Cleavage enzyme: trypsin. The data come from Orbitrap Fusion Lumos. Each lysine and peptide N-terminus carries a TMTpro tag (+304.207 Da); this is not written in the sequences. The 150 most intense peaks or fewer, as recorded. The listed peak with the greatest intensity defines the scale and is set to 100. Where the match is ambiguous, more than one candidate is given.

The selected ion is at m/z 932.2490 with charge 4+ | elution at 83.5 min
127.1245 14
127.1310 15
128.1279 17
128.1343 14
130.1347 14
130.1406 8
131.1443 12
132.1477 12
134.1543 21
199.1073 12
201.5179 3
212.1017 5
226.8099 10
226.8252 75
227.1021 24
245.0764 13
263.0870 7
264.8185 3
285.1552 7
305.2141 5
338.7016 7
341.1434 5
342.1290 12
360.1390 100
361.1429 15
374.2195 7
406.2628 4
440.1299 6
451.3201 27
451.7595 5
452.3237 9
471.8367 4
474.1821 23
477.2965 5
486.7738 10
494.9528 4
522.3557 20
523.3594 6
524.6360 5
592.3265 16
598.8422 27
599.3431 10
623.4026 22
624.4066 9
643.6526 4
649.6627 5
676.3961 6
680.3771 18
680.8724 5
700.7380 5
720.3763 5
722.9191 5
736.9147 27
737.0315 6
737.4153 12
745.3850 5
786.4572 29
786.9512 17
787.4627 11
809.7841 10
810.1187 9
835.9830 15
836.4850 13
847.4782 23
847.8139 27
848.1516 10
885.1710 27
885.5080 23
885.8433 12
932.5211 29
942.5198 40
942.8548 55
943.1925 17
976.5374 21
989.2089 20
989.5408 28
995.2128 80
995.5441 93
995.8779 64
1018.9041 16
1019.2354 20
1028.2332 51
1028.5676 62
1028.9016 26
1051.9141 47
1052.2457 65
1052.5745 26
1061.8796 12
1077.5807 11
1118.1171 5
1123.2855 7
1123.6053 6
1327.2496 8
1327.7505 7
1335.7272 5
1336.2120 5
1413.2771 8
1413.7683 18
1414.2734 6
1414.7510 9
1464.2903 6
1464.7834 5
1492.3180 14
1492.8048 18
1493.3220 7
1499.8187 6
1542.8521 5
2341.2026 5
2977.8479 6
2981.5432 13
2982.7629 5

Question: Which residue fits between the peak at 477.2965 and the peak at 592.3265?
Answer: Gap 115.0300: aspartate (D), residue mass 115.0269.

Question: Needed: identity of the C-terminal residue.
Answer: That is aspartate (D).

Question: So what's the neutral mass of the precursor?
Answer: 3724.967 Da [(m/z − 1.00728) × 4].

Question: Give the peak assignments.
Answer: y(2) = 263.09 | y(3) = 360.14 | y(4) = 474.18 | b(1) = 406.26 | b(2) = 477.30 | b(3) = 592.33 | b(6)(2+) = 598.84 | b(7)(2+) = 680.38 | b(8)(2+) = 736.91 | b(9)(2+) = 786.46 | b(10)(2+) = 835.98 | b(14)(3+) = 700.74 | b(17)(3+) = 809.78 | b(18)(3+) = 847.48 | b(19)(2+) = 1327.25 | b(19)(3+) = 885.17 | b(21)(2+) = 1413.28 | b(21)(3+) = 942.52 | b(23)(2+) = 1492.32 | b(23)(3+) = 995.21 | b(24)(3+) = 1028.23 | b(25)(3+) = 1051.91 | y(2)-18 = 245.08 | y(3)-18 = 342.13 | internal PE-28 = 199.11 | internal NP = 212.10 | internal PE = 227.10 | internal AVN = 285.16 | internal NPE = 341.14 | internal ADGK = 676.40 | intact tag = 305.21 | reporter = 127.12 | reporter = 127.13 | reporter = 128.13 | reporter = 128.13 | reporter = 130.13 | reporter = 130.14 | reporter = 131.14 | reporter = 132.15 | reporter = 134.15 | y(3) iso1 = 361.14 | b(6)(2+) iso1 = 599.34 | b(7)(2+) iso1 = 680.87 | b(8)(2+) iso1 = 737.42 | b(17)(3+) iso1 = 810.12 | b(10)(2+) iso1 = 836.49 | b(18)(3+) iso1 = 847.81 | b(18)(3+) iso2 = 848.15 | b(19)(3+) iso1 = 885.51 | b(19)(3+) iso2 = 885.84 | b(21)(3+) iso1 = 942.85 | b(21)(3+) iso2 = 943.19 | b(23)(3+) iso1 = 995.54 | b(23)(3+) iso2 = 995.88 | b(24)(3+) iso1 = 1028.57 | b(24)(3+) iso2 = 1028.90 | b(25)(3+) iso1 = 1052.25 | b(25)(3+) iso2 = 1052.57 | b(19)(2+) iso1 = 1327.75 | b(21)(2+) iso1 = 1413.77 | b(21)(2+) iso2 = 1414.27

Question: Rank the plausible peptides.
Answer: TADGKDYLVVATTRPETLLGDTGVAVNPED
Chance of being right: 0.99
Alternative assignments: none

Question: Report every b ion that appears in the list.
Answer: b1, b2, b3, b6, b7, b8, b9, b10, b14, b17, b18, b19, b21, b23, b24 and b25.

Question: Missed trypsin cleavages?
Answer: missed=1; after K5.

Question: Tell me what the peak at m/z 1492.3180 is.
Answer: m/z 1492.3180 is due to b(23)(2+), that is, the first 23 residues (TADGKDYLVVATTRPETLLGDTG), charge 2+.

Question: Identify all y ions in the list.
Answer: y2, y3 and y4.